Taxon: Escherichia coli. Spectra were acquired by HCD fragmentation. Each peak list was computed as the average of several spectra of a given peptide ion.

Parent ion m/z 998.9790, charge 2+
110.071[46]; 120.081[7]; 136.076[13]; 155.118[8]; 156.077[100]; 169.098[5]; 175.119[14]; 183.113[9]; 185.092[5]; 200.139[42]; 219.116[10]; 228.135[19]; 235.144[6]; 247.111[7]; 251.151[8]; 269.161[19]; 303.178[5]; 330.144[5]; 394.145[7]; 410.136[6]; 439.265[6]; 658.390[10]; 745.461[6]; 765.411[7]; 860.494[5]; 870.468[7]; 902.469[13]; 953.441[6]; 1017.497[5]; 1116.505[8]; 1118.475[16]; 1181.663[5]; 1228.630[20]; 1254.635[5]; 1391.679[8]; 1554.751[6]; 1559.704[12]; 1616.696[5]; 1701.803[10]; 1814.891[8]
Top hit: M(+15.99)VM(+15.99)FDLPFNPDLLEQR
ID confidence: 90%
Alternative assignments: none found
Backbone bonds with an ion: 7 of 15; Protein: RNA polymerase-associated protein RapA (rapA, P60240); Taxon: Escherichia coli; Stretches of unproven order: M1-V2, F4-L6, P7-N9, P10-D11, L12-E14
Peak labels:
ion	m/z
Imm-F	120.081
y1	175.119
b2-CH4SO	183.113
a2	219.116
b2	247.111
y2	303.178
b3-CH4SO	330.144
b3	394.145
y5	658.390
y7	870.468
y10	1228.630